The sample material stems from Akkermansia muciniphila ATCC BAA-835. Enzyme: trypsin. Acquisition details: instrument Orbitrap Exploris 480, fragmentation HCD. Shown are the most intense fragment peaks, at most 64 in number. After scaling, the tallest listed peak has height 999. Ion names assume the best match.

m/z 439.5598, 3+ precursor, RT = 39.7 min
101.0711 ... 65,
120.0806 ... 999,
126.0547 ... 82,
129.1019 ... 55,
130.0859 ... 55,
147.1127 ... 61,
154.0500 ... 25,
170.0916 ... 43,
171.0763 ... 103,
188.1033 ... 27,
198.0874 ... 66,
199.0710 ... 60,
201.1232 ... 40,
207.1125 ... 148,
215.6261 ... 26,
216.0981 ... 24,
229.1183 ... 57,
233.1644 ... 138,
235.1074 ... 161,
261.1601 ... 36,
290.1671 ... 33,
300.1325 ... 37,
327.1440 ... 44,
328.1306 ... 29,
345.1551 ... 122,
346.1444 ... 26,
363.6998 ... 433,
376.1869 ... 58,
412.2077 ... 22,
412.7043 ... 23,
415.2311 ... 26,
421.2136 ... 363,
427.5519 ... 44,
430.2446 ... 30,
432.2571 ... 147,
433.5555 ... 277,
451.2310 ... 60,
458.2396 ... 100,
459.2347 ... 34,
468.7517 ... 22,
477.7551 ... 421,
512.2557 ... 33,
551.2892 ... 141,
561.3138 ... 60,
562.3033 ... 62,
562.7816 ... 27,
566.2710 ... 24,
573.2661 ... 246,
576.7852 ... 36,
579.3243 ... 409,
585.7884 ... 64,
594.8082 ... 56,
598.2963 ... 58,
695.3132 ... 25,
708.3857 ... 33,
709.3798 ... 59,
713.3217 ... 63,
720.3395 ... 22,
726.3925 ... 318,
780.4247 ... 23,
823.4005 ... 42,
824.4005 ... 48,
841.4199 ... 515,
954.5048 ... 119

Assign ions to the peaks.
y1 +K 147.1127
y3 +RE 432.2571
y4 +F 579.3243
y4 2+ 290.1671
y5 +F 726.3925
y5 2+ 363.6998
y6 +D 841.4199
y6 2+ 421.2136
y7 +L 954.5048
y7 2+ 477.7551
y8 2+ +F 551.2892
y9 2+ +S 594.8082
b2 +QS 216.0981
b9 2+ 585.7884
y1-H2O 129.1019
y1-NH3 130.0859
y3-NH3 415.2311
y4-H2O 561.3138
y4-NH3 562.3033
y5-H2O 708.3857
y6-NH3 824.4005
y6-H2O 2+ 412.2077
y6-NH3 2+ 412.7043
y7-H2O 2+ 468.7517
b2-H2O 198.0874
b2-NH3 199.0710
b3-H2O 345.1551
b4-H2O 458.2396
b5-H2O 573.2661
b6-H2O 720.3395
b8-H2O 2+ 512.2557
a1 101.0711
a2 188.1033
p-H2O 3+ 433.5555
LD-CO internal 201.1232
SF-CO internal 207.1125
LD internal 229.1183
FL-CO internal 233.1644
SF internal 235.1074
FL internal 261.1601
FLD internal 376.1869
DFFR internal 566.2710
F immonium 120.0806

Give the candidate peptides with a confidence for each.
QSFLDFFREK (0.99)

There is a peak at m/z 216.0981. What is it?
The peak at m/z 216.0981 belongs to b2, i.e. the first 2 residues (QS), charge 1+.

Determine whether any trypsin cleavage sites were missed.
Yes, 1; the enzyme did not cut after R8.

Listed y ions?
y1, y3, y4, y5, y6, y7, y8 and y9.

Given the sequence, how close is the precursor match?
The calculated m/z is 439.5593, so the error is +1.1 ppm.